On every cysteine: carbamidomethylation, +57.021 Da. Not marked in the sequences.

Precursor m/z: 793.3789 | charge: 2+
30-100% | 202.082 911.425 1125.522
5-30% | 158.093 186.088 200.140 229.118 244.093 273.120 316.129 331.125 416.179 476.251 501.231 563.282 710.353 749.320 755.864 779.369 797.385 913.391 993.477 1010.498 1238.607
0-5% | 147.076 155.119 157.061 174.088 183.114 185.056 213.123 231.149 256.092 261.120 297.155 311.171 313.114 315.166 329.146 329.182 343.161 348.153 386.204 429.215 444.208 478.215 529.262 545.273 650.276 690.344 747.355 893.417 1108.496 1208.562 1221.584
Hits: {"KAEFSFSNVDLSNAG": 0.99}
Mods: none
Formula: C69H104N18O25
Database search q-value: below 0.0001
Peak identities: 147.08 is y2 | 158.09 is int NA-CO | 174.09 is int SN-CO | 183.11 is b2-NH3 | 186.09 is int NA | 200.14 is b2 | 202.08 is int SN | 229.12 is int DL | 244.09 is y3-NH3 | 261.12 is y3 | 273.12 is int SNA | 297.16 is int LSN-H2O | 311.17 is b3-H2O | 315.17 is int LSN | 329.15 is int NVD | 329.18 is b3 | 331.13 is y4-NH3 | 348.15 is y4 | 386.20 is int LSNA | 416.18 is int SNVD | 444.21 is y5-NH3 | 476.25 is b4 | 545.27 is b5-H2O | 563.28 is b5 | 710.35 is b6 | 747.36 is b14-NH3++ | 755.86 is b14++ | 779.37 is b7-H2O | 797.39 is b7 | 893.42 is b8-H2O | 911.43 is b8 | 993.48 is b9-NH3 | 1010.50 is b9 | 1108.50 is b10-NH3 | 1125.52 is b10 | 1221.58 is b11-NH3 | 1238.61 is b11

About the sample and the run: Take into account that no protease digestion was applied to these peptides. Recorded on Q Exactive.